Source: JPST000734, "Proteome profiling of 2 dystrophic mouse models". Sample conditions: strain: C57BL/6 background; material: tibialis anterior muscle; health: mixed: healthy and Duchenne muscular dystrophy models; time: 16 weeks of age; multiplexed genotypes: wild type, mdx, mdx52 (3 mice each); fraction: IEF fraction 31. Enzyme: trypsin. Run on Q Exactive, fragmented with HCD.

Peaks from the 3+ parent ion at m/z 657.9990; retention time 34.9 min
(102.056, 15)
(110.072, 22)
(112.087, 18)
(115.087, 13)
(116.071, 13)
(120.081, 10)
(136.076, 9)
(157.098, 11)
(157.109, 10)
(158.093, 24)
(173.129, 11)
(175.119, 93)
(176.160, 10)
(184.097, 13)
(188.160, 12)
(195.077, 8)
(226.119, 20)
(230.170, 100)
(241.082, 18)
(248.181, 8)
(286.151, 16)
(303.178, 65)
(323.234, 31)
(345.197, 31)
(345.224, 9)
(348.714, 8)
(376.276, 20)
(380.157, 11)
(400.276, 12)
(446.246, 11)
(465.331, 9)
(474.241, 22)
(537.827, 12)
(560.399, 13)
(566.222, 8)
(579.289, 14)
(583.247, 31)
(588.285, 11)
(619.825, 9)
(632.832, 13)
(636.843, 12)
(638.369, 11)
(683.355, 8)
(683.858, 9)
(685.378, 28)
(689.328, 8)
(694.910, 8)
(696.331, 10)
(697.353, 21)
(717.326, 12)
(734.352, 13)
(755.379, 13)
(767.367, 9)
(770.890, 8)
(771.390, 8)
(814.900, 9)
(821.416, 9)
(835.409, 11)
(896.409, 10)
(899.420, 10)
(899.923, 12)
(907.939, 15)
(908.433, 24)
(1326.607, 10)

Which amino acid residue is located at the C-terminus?
R (arginine).

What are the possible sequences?
[+229.1629]-DENEW[+3.9949]K[+229.1629]EFEQR
How sure: 90%

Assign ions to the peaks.
cleaved tag at 230.170, y1 at 175.119, y2 at 303.178, b1 at 345.197, y1-17 at 158.093, b2 at 474.241, b7^2+ at 697.353, imm(R-17) at 112.087, y2-17 at 286.151, imm(E) at 102.056, y4 at 579.289, b6^2+ at 632.832, b4 at 717.326, b3 at 588.285, a2 at 446.246, b9^2+ at 835.409, y1-18 at 157.109, imm(F) at 120.081, y7-17^2+ at 619.825, y8-18^2+ at 683.858, b8^2+ M+1 at 771.390, b8^2+ at 770.890, a4 at 689.328

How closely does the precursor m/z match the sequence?
Theoretical m/z 657.9986; mass error +0.6 ppm.

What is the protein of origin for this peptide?
Protein CDV3 (Cdv3, Q4VAA2), residues 106 to 116.

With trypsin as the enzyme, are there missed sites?
1: after K6.